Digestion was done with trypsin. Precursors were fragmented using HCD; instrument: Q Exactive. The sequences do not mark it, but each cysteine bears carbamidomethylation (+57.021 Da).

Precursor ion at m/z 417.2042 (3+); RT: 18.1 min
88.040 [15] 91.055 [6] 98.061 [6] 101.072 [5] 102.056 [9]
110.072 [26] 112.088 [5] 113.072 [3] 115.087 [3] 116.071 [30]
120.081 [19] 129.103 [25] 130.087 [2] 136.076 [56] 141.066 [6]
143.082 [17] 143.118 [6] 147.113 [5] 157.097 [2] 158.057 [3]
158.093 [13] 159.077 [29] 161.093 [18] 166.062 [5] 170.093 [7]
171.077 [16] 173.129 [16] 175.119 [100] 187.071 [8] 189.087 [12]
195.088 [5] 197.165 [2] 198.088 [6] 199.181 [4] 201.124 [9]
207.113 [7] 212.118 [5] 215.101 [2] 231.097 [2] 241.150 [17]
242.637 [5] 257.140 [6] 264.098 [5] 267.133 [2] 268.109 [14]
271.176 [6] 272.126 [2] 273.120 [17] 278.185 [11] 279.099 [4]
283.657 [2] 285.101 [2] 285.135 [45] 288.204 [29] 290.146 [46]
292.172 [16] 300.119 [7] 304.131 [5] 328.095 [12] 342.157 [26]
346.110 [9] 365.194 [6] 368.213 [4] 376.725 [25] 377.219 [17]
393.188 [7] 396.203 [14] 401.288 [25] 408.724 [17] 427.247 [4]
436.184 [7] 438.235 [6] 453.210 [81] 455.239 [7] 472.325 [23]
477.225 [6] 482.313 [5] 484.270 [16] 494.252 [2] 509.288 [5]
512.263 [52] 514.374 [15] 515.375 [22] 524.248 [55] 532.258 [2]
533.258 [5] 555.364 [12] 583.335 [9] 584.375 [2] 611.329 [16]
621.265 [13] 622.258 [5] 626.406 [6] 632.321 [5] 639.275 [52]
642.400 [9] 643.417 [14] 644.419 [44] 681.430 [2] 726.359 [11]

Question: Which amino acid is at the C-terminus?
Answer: R = arginine.

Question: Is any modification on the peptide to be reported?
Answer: No, there is none to report.

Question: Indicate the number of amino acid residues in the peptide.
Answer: Its length is 11 residues.

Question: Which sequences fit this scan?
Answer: {"FHGLGVDAYDR": "very high"}

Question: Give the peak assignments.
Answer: y1 175.119, y3 453.210, imm. Y 136.076, y4 524.248, y5 639.275, b5 512.263, y2 290.146, b2 285.135, int DA-CO 159.077, b3 342.157, imm. H 110.072, int GV-CO 129.103, imm. F 120.081, y2-NH3 273.120, a5 484.270, b6 611.329, imm. D 88.040, y5-H2O 621.265, y1-NH3 158.093, b7 726.359, a6 583.335, int DA 187.071, y3-NH3 436.184, b4 455.239, a2 257.140, int HGLG 365.194, imm. R-NH3 112.088, int HG 195.088, int YD 279.099, a4 427.247, b5-H2O 494.252, int GV 157.097, int VD 215.101, int GVD 272.126

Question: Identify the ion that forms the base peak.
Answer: The peak at m/z 175.119 is the ion y1, which here means the last residue (R), charge 1+.